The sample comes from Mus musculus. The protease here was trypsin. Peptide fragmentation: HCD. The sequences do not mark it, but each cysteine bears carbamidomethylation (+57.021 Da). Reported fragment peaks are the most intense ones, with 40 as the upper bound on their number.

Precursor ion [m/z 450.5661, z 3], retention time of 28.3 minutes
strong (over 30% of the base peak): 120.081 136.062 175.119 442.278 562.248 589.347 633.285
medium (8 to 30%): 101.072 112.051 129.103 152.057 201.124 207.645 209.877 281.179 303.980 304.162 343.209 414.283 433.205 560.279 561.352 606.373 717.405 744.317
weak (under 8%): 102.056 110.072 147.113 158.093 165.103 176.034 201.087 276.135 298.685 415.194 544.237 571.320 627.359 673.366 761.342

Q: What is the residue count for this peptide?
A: A total of 11 residues.

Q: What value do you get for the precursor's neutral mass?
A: 1348.676 Da, which is the difference m/z − 1.00728 multiplied by 3.

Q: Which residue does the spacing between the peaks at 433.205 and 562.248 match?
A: The step is 129.043; glutamate (E) has residue mass 129.043 and matches it.

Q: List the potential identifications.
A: SRVVFQAEEER
Conf.: 99%
Close rivals: nothing close

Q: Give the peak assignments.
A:
  101.072 imm(Q)
  102.056 imm(E)
  120.081 imm(F)
  158.093 y1-NH3
  175.119 y1
  201.087 internal-AE
  276.135 internal-FQ
  304.162 y2
  343.209 b3
  414.283 a4
  415.194 y3-H2O
  433.205 y3
  442.278 b4
  544.237 y4-H2O
  561.352 a5
  562.248 y4
  589.347 b5
  633.285 y5
  717.405 b6
  744.317 y6-NH3
  761.342 y6

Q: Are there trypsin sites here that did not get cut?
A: 1 skipped, after R2.